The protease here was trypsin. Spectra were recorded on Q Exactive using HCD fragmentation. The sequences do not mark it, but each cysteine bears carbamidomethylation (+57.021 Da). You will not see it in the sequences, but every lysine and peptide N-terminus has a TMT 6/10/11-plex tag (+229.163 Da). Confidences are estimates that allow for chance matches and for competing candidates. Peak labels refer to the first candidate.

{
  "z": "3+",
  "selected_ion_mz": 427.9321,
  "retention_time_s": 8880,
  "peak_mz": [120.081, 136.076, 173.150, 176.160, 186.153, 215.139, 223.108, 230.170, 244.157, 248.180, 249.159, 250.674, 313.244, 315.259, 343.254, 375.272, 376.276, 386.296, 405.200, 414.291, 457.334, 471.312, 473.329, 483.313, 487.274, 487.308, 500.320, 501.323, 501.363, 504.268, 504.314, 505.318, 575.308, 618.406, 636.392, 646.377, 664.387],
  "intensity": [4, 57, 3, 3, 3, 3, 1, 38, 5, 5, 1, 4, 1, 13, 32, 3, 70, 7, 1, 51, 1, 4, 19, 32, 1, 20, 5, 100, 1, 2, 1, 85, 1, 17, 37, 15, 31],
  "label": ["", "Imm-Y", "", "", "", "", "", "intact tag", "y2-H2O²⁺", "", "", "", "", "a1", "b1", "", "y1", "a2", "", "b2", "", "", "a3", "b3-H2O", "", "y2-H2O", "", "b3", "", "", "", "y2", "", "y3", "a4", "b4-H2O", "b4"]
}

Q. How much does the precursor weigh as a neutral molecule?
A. A neutral mass of 1280.774 Da follows from (m/z − 1.00728) × 3.

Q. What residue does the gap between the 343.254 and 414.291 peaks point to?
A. For a gap of 71.037, the match is alanine (A), with residue mass 71.037.

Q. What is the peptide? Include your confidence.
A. LASYLEK
Probability correct: 99%

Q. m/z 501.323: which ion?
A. m/z 501.323 is due to b3, that is, the first 3 residues (LAS), charge 1+.

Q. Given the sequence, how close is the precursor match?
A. Calc. m/z 427.9321, error -0.1 ppm.